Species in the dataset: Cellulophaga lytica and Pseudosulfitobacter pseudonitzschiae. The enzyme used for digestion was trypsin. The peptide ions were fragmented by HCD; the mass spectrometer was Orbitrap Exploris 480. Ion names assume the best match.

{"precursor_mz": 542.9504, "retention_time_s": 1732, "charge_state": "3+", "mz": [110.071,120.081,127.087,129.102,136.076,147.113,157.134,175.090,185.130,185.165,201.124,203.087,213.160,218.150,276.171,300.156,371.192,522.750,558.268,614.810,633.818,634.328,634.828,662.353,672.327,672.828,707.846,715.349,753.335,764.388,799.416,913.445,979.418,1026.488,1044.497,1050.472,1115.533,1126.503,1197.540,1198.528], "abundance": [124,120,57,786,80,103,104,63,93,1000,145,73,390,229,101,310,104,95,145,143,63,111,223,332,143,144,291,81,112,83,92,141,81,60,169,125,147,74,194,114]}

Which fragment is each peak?
- a2, 185.165
- b2, 213.160
- y6, 662.353
- LAD internal, 300.156
- y13^2, 707.846
- y2, 218.150
- y9, 1044.497
- y10, 1115.533
- y2-17, 201.124
- y10^2, 558.268
- y12^2 iso1, 672.828
- y11^2, 614.810
- y12^2, 672.327
- y8, 913.445
- immonium H, 110.071
- immonium F, 120.081
- LA-28 internal, 157.134
- ADLA internal, 371.192
- FK internal, 276.171
- y9^2, 522.750
- LA internal, 185.130
- y7, 799.416
- y14^2, 764.388
- AM internal, 203.087
- AM-28 internal, 175.090
- y9-18, 1026.488

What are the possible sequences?
VLADLAMNHPEAFKA
ID confidence: 99%

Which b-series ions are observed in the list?
b2.

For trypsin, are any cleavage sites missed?
1: after K14.